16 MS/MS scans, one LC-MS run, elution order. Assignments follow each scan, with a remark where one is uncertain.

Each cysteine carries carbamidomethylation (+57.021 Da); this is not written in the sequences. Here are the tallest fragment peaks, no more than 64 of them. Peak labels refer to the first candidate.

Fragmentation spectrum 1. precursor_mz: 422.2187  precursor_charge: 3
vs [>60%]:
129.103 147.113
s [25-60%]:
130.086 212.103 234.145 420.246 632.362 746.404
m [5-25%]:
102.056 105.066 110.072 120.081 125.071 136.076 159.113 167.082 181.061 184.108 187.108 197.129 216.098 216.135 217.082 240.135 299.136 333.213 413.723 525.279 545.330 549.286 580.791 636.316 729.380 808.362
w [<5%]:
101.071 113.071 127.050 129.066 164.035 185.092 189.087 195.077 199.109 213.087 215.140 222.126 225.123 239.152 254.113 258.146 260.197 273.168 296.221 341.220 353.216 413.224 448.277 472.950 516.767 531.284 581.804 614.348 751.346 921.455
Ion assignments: y1 +K 147.113, y2 +S 234.145, y3 +V 333.213, y4 +S 420.246, y5 +E 549.286, y6 +S 636.316, y7 +D 751.346, y8 +G 808.362, y9 +L 921.455, y10++ +K 525.279, b2 +SQ 216.098, y1-H2O 129.103, y1-NH3 130.086, y2-H2O 216.135, y5-H2O 531.284, y10-NH3++ 516.767, y11-NH3++ 580.791, imm. Q 101.071, imm. E 102.056
Leading candidate: SQKLGDSESVSK
Assignment confidence: 99%
Theoretical neutral mass: 1263.6307 Da | Precursor neutral mass: 1263.634 Da

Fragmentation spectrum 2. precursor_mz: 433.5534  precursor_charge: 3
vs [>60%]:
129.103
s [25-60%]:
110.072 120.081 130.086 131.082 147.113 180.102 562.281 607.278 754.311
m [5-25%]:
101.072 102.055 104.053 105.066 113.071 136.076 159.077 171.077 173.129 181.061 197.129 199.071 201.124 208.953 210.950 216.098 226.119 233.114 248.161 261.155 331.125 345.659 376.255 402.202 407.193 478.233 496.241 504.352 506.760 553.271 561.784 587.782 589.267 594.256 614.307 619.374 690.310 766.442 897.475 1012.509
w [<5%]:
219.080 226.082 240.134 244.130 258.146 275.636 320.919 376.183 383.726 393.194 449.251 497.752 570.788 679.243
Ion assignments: y1 +K 147.113, y2 +T 248.161, y3 +K 376.255, y4 +K 504.352, y5 +D 619.374, y6 +F 766.442, y6++ 383.726, y7 +M 897.475, y7++ 449.251, y8 +D 1012.509, y8++ 506.760, y9++ +Q 570.788, y10++ +S 614.307, b2 +AS 159.077, y1-H2O 129.103, y1-NH3 130.086, y8-H2O++ 497.752, y9-H2O++ 561.784, y9-NH3++ 562.281, a2 131.082, int(SQD) 331.125, imm. Q 101.072, imm. M 104.053, imm. F 120.081
Leading candidate: ASQDMFDKKTK
Assignment confidence: 99%
Theoretical neutral mass: 1297.6336 Da | Precursor neutral mass: 1297.638 Da

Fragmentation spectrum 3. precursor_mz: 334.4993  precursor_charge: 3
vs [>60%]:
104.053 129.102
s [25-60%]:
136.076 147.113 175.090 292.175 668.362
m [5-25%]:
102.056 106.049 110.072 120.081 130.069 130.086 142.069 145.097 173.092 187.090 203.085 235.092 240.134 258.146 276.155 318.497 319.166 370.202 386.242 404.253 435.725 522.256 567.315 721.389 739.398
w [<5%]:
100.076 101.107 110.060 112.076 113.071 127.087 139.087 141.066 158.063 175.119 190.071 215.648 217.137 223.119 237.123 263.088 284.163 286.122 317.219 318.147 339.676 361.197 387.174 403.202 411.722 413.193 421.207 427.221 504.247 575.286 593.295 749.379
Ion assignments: y1 +K 147.113, y2 +E 276.155, y3 +K 404.253, y4 +Y 567.315, y4++ 284.163, y5 +T 668.362, y6 +A 739.398, y6++ 370.202, y7++ +M 435.725, b2 +MM 263.088, y1-H2O 129.102, y1-NH3 130.086, y2-H2O 258.146, y2-NH3++ 130.069, y3-H2O 386.242, y6-H2O 721.389, y6-H2O++ 361.197, a2 235.092, int(AT-CO) 145.097, int(AT) 173.092, int(MA-CO) 175.090, int(MA) 203.085, int(YKE) 421.207, int(TYKE) 522.256, imm. K 101.107, imm. E 102.056, imm. M 104.053, imm. Y 136.076
Leading candidate: MMATYKEK
Assignment confidence: 99%
Theoretical neutral mass: 1000.4722 Da | Precursor neutral mass: 1000.476 Da

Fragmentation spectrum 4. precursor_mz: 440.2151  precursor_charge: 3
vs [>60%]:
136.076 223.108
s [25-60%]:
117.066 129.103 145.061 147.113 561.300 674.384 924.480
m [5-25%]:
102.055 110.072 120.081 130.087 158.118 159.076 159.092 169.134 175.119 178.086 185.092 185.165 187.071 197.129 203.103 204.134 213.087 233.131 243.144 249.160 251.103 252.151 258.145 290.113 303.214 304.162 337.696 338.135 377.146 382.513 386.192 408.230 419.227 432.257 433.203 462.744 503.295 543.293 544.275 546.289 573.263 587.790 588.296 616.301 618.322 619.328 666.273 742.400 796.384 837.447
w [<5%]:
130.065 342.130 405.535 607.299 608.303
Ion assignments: y1 +K 147.113, y2 +R 303.214, y3 +E 432.257, y4 +E 561.300, y5 +L 674.384, y5++ 337.696, y6 +Y 837.447, y6++ 419.227, y7 +S 924.480, y7++ 462.744, y8++ +Y 544.275, y9++ +S 587.790, y10++ +G 616.301, b2 +SG 145.061, y1-H2O 129.103, y1-NH3 130.087, y4-H2O 543.293, y10-H2O++ 607.299, b4-H2O 377.146, a2 117.066, int(SY-CO) 223.108, int(SY) 251.103, int(SYS) 338.135, imm. E 102.055, imm. Y 136.076, y9++ iso1 588.296
Leading candidate: SGSYSYLEERK
Assignment confidence: 99%
Theoretical neutral mass: 1317.6201 Da | Precursor neutral mass: 1317.623 Da

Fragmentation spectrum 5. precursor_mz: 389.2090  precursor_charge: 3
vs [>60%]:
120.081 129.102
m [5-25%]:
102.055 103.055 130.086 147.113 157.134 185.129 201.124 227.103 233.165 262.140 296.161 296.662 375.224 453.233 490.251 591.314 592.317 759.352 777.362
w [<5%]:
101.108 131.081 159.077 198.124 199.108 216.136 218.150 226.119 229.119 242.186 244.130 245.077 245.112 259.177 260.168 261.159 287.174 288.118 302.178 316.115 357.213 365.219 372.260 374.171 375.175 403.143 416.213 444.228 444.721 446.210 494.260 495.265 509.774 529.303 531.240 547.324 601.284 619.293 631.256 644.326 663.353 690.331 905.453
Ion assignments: y1 +K 147.113, y2 +D 262.140, y3 +L 375.224, y4 +D 490.251, y5 +E 619.293, y6 +A 690.331, y7 +S 777.362, y8 +K 905.453, y8++ 453.233, y9++ +I 509.774, b2 +FI 261.159, b5 +KSA 547.324, y1-H2O 129.102, y1-NH3 130.086, y2-H2O 244.130, y2-NH3 245.112, y3-H2O 357.213, y5-H2O 601.284, y7-H2O 759.352, y8-NH3++ 444.721, b8-NH3++ 444.228, a2 233.165, int(SA-CO) 131.081, int(SA) 159.077, int(KS-H2O) 198.124, int(DL-CO) 201.124, int(KS) 216.136, int(DL) 229.119, int(IK) 242.186, int(ED) 245.077, int(KSA) 287.174, int(SAE) 288.118, int(AED) 316.115, int(SAED) 403.143, int(KSAE) 416.213, imm. K 101.108, imm. E 102.055, imm. F 120.081
Leading candidate: FIKSAEDLDK
Assignment confidence: 99%
Theoretical neutral mass: 1164.6027 Da | Precursor neutral mass: 1164.605 Da

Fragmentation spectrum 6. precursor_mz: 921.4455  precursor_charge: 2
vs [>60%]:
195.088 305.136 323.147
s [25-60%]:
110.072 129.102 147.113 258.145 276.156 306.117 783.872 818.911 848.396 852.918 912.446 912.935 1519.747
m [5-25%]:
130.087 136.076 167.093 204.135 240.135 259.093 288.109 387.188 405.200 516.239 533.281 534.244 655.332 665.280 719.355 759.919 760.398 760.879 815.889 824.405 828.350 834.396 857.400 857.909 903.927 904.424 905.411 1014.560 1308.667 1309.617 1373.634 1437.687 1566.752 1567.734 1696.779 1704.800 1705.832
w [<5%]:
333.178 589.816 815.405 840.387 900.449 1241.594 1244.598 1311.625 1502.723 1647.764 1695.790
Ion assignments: y1 +K 147.113, y2 +E 276.156, y3 +E 405.200, y4 +E 534.244, y5 +M 665.280, y6 +Y 828.350, y10 1309.617, y12 +PI 1519.747, y13++ +Q 824.405, y14 +G 1704.800, y14++ 852.918, b2 +HG 195.088, b3 +Q 323.147, b5 +PI 533.281, b9 1014.560, b11 +YM 1308.667, b12 +E 1437.687, b12++ 719.355, b13 +E 1566.752, b13++ 783.872, b14 +E 1695.790, b14++ 848.396, y1-H2O 129.102, y1-NH3 130.087, y2-H2O 258.145, y3-H2O 387.188, y4-H2O 516.239, y12-NH3 1502.723, y13-H2O++ 815.405, y13-NH3++ 815.889, b3-H2O 305.136, b3-NH3 306.117, a2 167.093, parent-H2O++ 912.446, parent-NH3++ 912.935, int(EE) 259.093, imm. H 110.072, imm. Y 136.076
Leading candidate: HGQPIPRVEYMEEEK
Assignment confidence: 99%
Theoretical neutral mass: 1840.8778 Da | Precursor neutral mass: 1840.876 Da

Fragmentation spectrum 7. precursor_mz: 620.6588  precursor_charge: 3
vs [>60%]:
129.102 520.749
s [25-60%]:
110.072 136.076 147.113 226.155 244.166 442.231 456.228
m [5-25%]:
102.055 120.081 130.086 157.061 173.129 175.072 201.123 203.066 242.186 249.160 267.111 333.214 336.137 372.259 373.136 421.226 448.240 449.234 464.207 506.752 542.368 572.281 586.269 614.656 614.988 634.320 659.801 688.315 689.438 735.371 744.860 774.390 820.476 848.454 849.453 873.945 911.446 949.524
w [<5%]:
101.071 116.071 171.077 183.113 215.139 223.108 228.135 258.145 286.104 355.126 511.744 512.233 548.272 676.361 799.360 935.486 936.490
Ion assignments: y1 +K 147.113, y2 +P 244.166, y3 +K 372.259, y5 +GL 542.368, y6 +F 689.438, y7 +M 820.476, y8 +E 949.524, y14++ 873.945, b2 +IN 228.135, b6 774.390, b7 +H 911.446, b7++ 456.228, b8++ +E 520.749, b9++ +M 586.269, b10++ +F 659.801, b11++ +G 688.315, b12++ +L 744.860, y1-H2O 129.102, y1-NH3 130.086, y2-H2O 226.155, b8-H2O++ 511.744, b8-NH3++ 512.233, parent-H2O+++ 614.656, parent-NH3+++ 614.988, int(LK) 242.186, int(HE) 267.111, int(MFG) 336.137, imm. Q 101.071, imm. E 102.055, imm. H 110.072, imm. F 120.081
Leading candidate: INQRFDHEMFGLKPK
Assignment confidence: 99%
Theoretical neutral mass: 1858.9512 Da | Precursor neutral mass: 1858.955 Da

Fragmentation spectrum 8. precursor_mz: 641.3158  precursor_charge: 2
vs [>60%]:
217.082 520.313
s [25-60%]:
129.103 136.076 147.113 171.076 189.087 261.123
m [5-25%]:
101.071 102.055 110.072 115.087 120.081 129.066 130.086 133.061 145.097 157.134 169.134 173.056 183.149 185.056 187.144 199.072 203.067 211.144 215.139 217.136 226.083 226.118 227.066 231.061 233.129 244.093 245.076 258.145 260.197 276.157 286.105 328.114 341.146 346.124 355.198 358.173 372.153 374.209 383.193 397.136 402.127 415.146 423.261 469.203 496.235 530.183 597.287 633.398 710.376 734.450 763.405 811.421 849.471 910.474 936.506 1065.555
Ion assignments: y1 +K 147.113, y2 +L 260.197, y3 +Y 423.261, y4 +P 520.313, y5 +I 633.398, y6 +T 734.450, y7 +D 849.471, y8 +S 936.506, y9 +E 1065.555, b2 +TD 217.082, b3 +E 346.124, y1-H2O 129.103, y1-NH3 130.086, b2-H2O 199.072, b3-H2O 328.114, b4-H2O 415.146, a2 189.087, int(IP-CO) 183.149, int(SD-H2O) 185.056, int(TI-CO) 187.144, int(SD) 203.067, int(IP) 211.144, int(TI) 215.139, int(DE-H2O) 227.066, int(PY-CO) 233.129, int(DE) 245.076, int(PY) 261.123, int(IPY) 374.209, imm. E 102.055, imm. Y 136.076
Leading candidate: TDESDTIPYLK
Assignment confidence: 99%
Theoretical neutral mass: 1280.6136 Da | Precursor neutral mass: 1280.617 Da

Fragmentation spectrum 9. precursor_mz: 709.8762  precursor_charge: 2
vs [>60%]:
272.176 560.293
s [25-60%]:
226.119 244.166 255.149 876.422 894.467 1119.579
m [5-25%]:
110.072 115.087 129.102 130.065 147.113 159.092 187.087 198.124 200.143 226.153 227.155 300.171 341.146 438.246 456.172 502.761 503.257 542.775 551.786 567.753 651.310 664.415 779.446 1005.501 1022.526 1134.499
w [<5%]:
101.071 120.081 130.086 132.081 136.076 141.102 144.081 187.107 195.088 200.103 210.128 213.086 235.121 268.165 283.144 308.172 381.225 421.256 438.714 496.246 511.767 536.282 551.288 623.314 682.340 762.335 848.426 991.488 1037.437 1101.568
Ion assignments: y1 +K 147.113, y2 +P 244.166, y3 +H 381.225, y4 +G 438.246, y6 +LL 664.415, y7 +D 779.446, y8 +N[+0.9840] 894.467, y9 +Q 1022.526, y9++ 511.767, y10 +P 1119.579, y10++ 560.293, b2 +WL 300.171, y1-H2O 129.102, y1-NH3 130.086, y2-H2O 226.153, y9-NH3 1005.501, y9-H2O++ 502.761, y9-NH3++ 503.257, y10-H2O 1101.568, y10-H2O++ 551.288, y10-NH3++ 551.786, a2 272.176, int(GH) 195.088, int(PQ-CO) 198.124, int(PQ) 226.119, int(HP) 235.121, int(LGH) 308.172, int(PQN[+0.9840]) 341.146, int(LLGH) 421.256, int(PQN[+0.9840]D) 456.172, int(PQN[+0.9840]DLL) 682.340, imm. Q 101.071, imm. H 110.072, imm. W 159.092
Leading candidate: WLPQN[+0.9840]DLLGHPK
Assignment confidence: 50%
Other contenders: WIPQN[+0.9840]DLLGHPK [50%]
The I/L forms fit the peaks equally well.
Precursor neutral mass: 1417.738 Da

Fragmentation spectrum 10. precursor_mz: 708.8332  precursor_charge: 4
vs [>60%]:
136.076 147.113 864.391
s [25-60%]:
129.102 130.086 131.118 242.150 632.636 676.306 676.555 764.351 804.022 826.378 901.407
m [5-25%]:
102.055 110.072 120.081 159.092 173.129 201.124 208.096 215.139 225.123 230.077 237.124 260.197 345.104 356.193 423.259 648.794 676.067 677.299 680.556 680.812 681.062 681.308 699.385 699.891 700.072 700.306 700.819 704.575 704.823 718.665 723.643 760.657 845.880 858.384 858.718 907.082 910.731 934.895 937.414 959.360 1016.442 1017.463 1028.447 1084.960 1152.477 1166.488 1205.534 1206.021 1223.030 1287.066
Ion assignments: y1 +K 147.113, y2 +L 260.197, y3 +Y 423.259, y8 1016.442, y15+++ 632.636, y17+++ +EE 718.665, y18+++ +H 764.351, y19+++ +W 826.378, y20+++ +N 864.391, y21+++ +Q 907.082, y21++++ 680.556, b2 +IQ 242.150, b3 +N 356.193, b7 937.414, b19++ 1205.534, b19+++ 804.022, b20++ +Y 1287.066, y1-H2O 129.102, y1-NH3 130.086, b2-NH3 225.123, b11-H2O++ 700.819, parent-NH3++++ 704.575, imm. E 102.055, imm. H 110.072, imm. Y 136.076, imm. W 159.092, y21++++ iso1 680.812, y21++++ iso2 681.062, y21++++ iso3 681.308, parent-NH3++++ iso1 704.823
Leading candidate: IQNWHEEHRGMLREDSMMEYLK
Assignment confidence: 99%
Theoretical neutral mass: 2831.2942 Da | Precursor neutral mass: 2831.304 Da

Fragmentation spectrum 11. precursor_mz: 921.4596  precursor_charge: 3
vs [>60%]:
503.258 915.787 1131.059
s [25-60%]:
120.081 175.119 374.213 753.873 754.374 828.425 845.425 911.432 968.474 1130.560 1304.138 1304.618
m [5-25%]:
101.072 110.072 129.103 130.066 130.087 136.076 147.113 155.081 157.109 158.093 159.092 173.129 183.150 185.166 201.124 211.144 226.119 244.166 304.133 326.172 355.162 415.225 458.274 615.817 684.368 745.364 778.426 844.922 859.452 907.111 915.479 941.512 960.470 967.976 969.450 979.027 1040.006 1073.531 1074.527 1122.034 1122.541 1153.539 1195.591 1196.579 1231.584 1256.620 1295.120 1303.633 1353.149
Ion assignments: y1 +R 175.119, y3 +AQ 374.213, y4 +E 503.258, y7 +PLD 828.425, y8 +L 941.512, y10 +WE 1256.620, y13++ +RFE 844.922, y16++ +FNE 1040.006, y19++ +SPE 1196.579, y21++ +TL 1303.633, b4 458.274, b6 +PE 684.368, b9 +FNE 1074.527, b10++ +R 615.817, b12++ +FE 753.873, b14++ +WE 911.432, b15++ +L 967.976, b18++ +PLD 1130.560, y1-H2O 157.109, y1-NH3 158.093, y21-NH3++ 1295.120, b12-NH3++ 745.364, b18-NH3++ 1122.034, parent-NH3+++ 915.787, int(LS-CO) 173.129, int(LP-CO) 183.150, int(LS) 201.124, int(LP) 211.144, int(PLD) 326.172, imm. Q 101.072, imm. F 120.081, imm. W 159.092, b12++ iso1 754.374, y13++ iso1 845.425, b15++ iso1 968.474, b18-NH3++ iso1 1122.541, b18++ iso1 1131.059
Leading candidate: RTLSPEFNERFEWELPLDEAQR
Assignment confidence: 99%
Theoretical neutral mass: 2761.3460 Da | Precursor neutral mass: 2761.357 Da

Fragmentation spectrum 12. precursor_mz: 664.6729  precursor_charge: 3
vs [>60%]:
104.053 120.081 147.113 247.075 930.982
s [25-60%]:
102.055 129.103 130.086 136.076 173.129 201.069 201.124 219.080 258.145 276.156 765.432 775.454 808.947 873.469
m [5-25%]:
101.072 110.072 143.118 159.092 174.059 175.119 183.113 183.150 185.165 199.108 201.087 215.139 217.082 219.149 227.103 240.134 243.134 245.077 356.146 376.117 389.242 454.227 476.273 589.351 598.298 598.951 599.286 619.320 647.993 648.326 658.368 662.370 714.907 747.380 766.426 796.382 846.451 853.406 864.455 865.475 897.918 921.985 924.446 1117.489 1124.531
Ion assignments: y1 +K 147.113, y2 +E 276.156, y3 +L 389.242, y4 +S 476.273, y5 +L 589.351, y7 +QE 846.451, y11++ 658.368, y12++ +L 714.907, y13++ +T 765.432, y14++ +S 808.947, y15++ +E 873.469, y16++ +D 930.982, b2 +MD 247.075, b3 +E 376.117, y1-H2O 129.103, y1-NH3 130.086, y2-H2O 258.145, y15-H2O++ 864.455, y16-H2O++ 921.985, a2 219.080, int(LS-CO) 173.129, int(LS-H2O) 183.113, int(EA) 201.087, int(LS) 201.124, int(TL) 215.139, int(ES) 217.082, int(EL) 243.134, int(DE) 245.077, imm. Q 101.072, imm. E 102.055, imm. M 104.053
Leading candidate: MDESTLLREAQELSLEK
Assignment confidence: 99%
Theoretical neutral mass: 1990.9881 Da | Precursor neutral mass: 1990.997 Da

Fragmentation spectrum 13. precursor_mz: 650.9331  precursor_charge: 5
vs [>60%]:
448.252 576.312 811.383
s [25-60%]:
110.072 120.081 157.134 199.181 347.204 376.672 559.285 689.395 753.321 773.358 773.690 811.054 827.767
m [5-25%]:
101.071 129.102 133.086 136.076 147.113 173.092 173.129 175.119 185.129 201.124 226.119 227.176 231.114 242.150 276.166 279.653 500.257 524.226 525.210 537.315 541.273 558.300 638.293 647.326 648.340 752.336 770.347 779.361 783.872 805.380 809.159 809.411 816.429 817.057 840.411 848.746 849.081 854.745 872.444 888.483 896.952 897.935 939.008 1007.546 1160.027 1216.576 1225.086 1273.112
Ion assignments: y1 +R 175.119, y2 +T 276.166, y3 +A 347.204, y4 +T 448.252, y5 +Q 576.312, y6 +I 689.395, y15++ 888.483, y16++ +T 939.008, y17++ +H 1007.546, y21+++ 827.767, b6 770.347, b19+++ 779.361, b20++ +L 1225.086, b20+++ 817.057, b21+++ +L 854.745, y5-H2O 558.300, y5-NH3 559.285, y5-H2O++ 279.653, b4-H2O 524.226, b4-NH3 525.210, b5-NH3 638.293, b6-H2O 752.336, b6-NH3 753.321, b6-H2O++ 376.672, b19-NH3++ 1160.027, b20-NH3++ 1216.576, b21-NH3++ 1273.112, a1 101.071, parent-H2O^5 647.326, int(TA) 173.092, int(LL-CO) 199.181, int(PQ) 226.119, int(LL) 227.176, int(IQ) 242.150, imm. H 110.072, imm. F 120.081
Leading candidate: QFEHLDPQNQHTFEARDLELLIQTATR
Assignment confidence: 90%
Theoretical neutral mass: 3249.6167 Da | Precursor neutral mass: 3249.629 Da

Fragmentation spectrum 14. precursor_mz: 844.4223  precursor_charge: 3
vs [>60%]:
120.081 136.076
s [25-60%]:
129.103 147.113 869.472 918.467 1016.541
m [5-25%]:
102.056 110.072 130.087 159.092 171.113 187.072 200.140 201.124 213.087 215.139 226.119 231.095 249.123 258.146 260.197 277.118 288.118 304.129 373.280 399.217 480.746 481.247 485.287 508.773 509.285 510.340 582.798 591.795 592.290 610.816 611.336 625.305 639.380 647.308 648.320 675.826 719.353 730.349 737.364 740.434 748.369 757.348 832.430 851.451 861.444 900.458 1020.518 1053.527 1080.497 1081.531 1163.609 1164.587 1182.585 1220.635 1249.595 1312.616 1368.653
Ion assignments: y1 +K 147.113, y2 +L 260.197, y3 +L 373.280, y4 +H 510.340, y5 +E 639.380, y6 +T 740.434, y7 +E 869.472, y8 +F 1016.541, y8++ 508.773, y9 +F 1163.609, y10 +G 1220.635, y10++ 610.816, b2 +EF 277.118, b5 +DRV 647.308, b6 +T 748.369, b7 +L 861.444, b8 +G 918.467, b9 +Y 1081.531, b10 +T 1182.585, b10++ 591.795, b12 +Q[+0.9840]G 1368.653, y1-H2O 129.103, y1-NH3 130.087, y7-H2O 851.451, b6-H2O 730.349, b8-H2O 900.458, b10-H2O 1164.587, b12-H2O++ 675.826, a1 102.056, a2 249.123, int(LG) 171.113, int(Q[+0.9840]G) 187.072, int(VT) 201.124, int(TL) 215.139, int(TQ[+0.9840]G) 288.118, imm. H 110.072, imm. F 120.081, imm. Y 136.076
Leading candidate: EFDRVTLGYTQ[+0.9840]GFFETEHLLK
Assignment confidence: 95%
Theoretical neutral mass: 2530.2380 Da | Precursor neutral mass: 2530.245 Da

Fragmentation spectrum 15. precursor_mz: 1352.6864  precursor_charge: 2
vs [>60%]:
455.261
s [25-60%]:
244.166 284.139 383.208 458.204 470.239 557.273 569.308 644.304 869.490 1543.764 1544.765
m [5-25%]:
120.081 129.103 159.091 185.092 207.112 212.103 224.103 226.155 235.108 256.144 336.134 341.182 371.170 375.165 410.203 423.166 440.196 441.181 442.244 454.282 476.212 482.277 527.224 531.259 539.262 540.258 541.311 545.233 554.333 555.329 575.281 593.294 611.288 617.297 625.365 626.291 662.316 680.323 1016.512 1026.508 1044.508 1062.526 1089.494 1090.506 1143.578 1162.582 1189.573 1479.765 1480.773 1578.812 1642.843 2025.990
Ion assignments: y2 +PK 244.166, y4 +PN 455.261, y5 +V 554.333, y6 +A 625.365, y8 +PF 869.490, y14 1543.764, y15 +V 1642.843, b2 +SF 235.108, b6 593.294, b7 +S 680.323, b10 +PWV 1062.526, y1-H2O 129.103, y2-H2O 226.155, y3-NH3 341.182, y14-CH4SO 1479.765, b4-H2O 375.165, b5-H2O 476.212, b6-H2O 575.281, b7-H2O 662.316, b10-H2O 1044.508, b11-H2O 1143.578, a2 207.112, int(SPW) 371.170, int(PWV) 383.208, int(VSPW) 470.239, int(PWVV) 482.277, imm. F 120.081, imm. W 159.091, y14-CH4SO iso1 1480.773, y14 iso1 1544.765
Leading candidate: SFGTTVSPWVVPMDALM[+15.9949]PFAVPNPK
Assignment confidence: 85%
Theoretical neutral mass: 2703.3441 Da | Precursor neutral mass: 2703.358 Da

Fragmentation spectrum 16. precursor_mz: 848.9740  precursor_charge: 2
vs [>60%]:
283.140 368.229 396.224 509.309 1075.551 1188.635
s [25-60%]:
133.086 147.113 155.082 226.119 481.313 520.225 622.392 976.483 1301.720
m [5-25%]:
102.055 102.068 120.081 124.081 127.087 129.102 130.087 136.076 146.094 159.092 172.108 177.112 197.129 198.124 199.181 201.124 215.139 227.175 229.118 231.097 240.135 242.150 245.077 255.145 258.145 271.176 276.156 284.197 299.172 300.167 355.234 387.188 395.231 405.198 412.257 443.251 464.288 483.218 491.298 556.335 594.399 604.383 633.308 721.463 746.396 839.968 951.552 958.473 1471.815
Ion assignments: y1 +K 147.113, y2 +E 276.156, y3 +E 405.198, y4 +D 520.225, y5 +L 633.308, y6 +L 746.396, y8 +ET 976.483, y9 +V 1075.551, y10 +L 1188.635, y11 +L 1301.720, y13 +GL 1471.815, b2 +PG 155.082, b3 +A 226.119, b4 +G 283.140, b5 +L 396.224, b6 +L 509.309, b7 +L 622.392, b8 +V 721.463, b10 +ET 951.552, y1-H2O 129.102, y1-NH3 130.087, y2-H2O 258.145, y3-H2O 387.188, y8-H2O 958.473, b6-H2O 491.298, b7-H2O 604.383, a2 127.087, a3 198.124, a4 255.145, a5 368.229, a6 481.313, a7 594.399, parent-H2O++ 839.968, int(TL-H2O) 197.129, int(LL-CO) 199.181, int(VE-CO) 201.124, int(TL) 215.139, int(LL) 227.175, int(VE) 229.118, int(ET) 231.097, int(AGL) 242.150, int(DE) 245.077, int(GLL) 284.197, int(GAGL) 299.172, int(AGLL) 355.234, int(LVET) 443.251, imm. E 102.055
Leading candidate: PGAGLLLVETLLDEEK
Assignment confidence: 99%
Theoretical neutral mass: 1695.9295 Da | Precursor neutral mass: 1695.933 Da

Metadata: Sample from Homo sapiens. Conditions of this sample: method: Q Exactive, LC-MS/MS. Digestion protease: trypsin. The experiment used HCD for fragmentation.